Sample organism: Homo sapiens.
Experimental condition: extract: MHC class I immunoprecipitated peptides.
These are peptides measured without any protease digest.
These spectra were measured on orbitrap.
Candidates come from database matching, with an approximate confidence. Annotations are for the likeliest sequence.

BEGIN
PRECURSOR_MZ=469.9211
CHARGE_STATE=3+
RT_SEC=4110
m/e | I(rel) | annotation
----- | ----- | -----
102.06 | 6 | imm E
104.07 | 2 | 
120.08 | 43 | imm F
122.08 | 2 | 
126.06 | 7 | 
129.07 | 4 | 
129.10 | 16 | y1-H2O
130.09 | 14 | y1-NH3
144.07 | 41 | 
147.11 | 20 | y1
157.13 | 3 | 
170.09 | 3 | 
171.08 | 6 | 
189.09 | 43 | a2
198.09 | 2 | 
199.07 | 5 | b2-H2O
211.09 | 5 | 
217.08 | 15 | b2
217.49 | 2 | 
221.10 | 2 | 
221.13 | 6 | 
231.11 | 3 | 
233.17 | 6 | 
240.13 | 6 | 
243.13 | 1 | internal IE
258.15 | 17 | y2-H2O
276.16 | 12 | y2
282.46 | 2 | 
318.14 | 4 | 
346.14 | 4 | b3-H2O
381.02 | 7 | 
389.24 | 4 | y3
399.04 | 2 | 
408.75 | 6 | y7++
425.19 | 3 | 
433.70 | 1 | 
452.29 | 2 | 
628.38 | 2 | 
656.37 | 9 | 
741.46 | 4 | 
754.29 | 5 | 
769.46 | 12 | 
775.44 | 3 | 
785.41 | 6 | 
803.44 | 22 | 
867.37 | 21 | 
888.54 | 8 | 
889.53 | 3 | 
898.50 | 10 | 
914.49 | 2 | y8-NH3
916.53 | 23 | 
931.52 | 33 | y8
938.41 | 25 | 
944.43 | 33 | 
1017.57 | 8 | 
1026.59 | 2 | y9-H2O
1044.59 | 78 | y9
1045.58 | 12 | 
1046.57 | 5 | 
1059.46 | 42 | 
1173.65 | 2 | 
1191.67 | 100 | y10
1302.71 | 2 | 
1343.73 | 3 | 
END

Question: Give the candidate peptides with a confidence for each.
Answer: DTFLDRTGLIEK
ID confidence: near certain

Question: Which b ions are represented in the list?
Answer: b2.

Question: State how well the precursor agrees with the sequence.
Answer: The m/z calculates to 469.9208, so the error is +0.7 ppm.

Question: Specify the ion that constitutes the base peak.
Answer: The identity of the m/z 1191.67 peak is y10: the last 10 residues (FLDRTGLIEK), charge 1+.